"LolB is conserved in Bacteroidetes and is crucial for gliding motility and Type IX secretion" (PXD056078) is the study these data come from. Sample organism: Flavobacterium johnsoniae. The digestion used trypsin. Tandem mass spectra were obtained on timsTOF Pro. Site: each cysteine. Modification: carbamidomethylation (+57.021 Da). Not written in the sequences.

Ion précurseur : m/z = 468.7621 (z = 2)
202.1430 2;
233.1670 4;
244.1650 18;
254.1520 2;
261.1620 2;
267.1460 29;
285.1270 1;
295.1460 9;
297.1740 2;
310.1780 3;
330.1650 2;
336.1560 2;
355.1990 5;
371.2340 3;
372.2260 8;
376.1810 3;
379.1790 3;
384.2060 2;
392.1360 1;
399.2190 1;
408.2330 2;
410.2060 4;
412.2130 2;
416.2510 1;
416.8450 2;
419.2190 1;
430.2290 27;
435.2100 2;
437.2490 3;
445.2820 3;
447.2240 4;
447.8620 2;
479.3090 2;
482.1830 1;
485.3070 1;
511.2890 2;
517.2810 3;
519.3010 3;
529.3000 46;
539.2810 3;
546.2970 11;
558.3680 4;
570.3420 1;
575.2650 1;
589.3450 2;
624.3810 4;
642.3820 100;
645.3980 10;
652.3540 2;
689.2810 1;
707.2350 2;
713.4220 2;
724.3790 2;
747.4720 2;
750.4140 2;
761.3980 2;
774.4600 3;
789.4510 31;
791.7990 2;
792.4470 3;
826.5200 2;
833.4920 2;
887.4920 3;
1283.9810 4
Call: FFIVGEPK (toss-up) or FFLVGEPK (toss-up)
Precursor neutral mass: 935.510 Da
Ion assignments for the first candidate:
internal FI-CO	233.1670
y2	244.1650
internal FI	261.1620
a2	267.1460
b2	295.1460
y3-H2O	355.1990
b3	408.2330
y4-H2O	412.2130
y4	430.2290
y5-H2O	511.2890
y5	529.3000
b5-H2O	546.2970
y6-H2O	624.3810
y6	642.3820
y7	789.4510